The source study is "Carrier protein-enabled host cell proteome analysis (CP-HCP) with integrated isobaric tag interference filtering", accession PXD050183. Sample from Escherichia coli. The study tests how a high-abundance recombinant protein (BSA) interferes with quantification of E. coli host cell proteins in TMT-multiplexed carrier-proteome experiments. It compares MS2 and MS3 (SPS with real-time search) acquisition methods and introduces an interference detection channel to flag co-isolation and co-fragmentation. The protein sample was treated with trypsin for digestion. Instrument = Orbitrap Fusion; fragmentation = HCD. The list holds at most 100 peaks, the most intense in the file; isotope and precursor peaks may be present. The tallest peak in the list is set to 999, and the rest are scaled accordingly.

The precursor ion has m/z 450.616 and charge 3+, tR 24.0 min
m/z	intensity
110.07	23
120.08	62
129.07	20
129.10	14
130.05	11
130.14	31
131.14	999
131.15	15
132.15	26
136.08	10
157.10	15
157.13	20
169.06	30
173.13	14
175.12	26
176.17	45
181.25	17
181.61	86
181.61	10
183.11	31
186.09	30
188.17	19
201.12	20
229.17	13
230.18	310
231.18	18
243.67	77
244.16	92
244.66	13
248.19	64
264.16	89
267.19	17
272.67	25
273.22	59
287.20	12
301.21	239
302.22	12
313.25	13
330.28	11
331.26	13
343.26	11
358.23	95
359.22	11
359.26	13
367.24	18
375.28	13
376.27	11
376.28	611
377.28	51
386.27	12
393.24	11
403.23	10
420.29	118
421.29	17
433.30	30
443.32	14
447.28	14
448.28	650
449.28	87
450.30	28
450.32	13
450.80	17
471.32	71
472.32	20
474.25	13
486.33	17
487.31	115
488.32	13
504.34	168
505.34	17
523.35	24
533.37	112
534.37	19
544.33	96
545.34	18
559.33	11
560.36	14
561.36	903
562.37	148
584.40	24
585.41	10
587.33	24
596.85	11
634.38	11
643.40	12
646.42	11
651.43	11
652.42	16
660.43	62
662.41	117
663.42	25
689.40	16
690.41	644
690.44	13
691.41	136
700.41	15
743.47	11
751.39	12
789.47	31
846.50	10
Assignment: [TMT6plex]-AFIEVGQK[TMT6plex]
P(correct): 99%
PTMs: a TMT 6/10/11-plex tag on the N-terminus and a TMT 6/10/11-plex tag on K8
Calculated monoisotopic mass: 1348.8120 Da
Taxon: Escherichia coli
Observed mass: 1348.826 Da
Residues whose order the peaks leave open: none
Peak labels: 120.08 = Imm-F | 129.10 = internal-VG-CO | 130.14 = reporter | 131.14 = reporter | 131.15 = reporter | 132.15 = reporter isotope | 157.10 = internal-VG | 186.09 = internal-GQ | 244.16 = y2-NH3^2 | 244.66 = y2-NH3^2 isotope | 272.67 = y3-NH3^2 | 273.22 = a1 | 301.21 = b1 | 302.22 = b1 isotope | 359.26 = y1-NH3 | 376.28 = y1 | 377.28 = y1 isotope | 420.29 = a2 | 421.29 = a2 isotope | 448.28 = b2 | 449.28 = b2 isotope | 486.33 = y2-H2O | 487.31 = y2-NH3 | 488.32 = y2-NH3 isotope | 504.34 = y2 | 505.34 = y2 isotope | 533.37 = a3 | 534.37 = a3 isotope | 544.33 = y3-NH3 | 545.34 = y3-NH3 isotope | 561.36 = b3 | 562.37 = b3 isotope | 643.40 = y4-NH3 | 660.43 = y4 | 662.41 = a4 | 663.42 = a4 isotope | 690.41 = b4 | 691.41 = b4 isotope | 789.47 = b5 | 846.50 = b6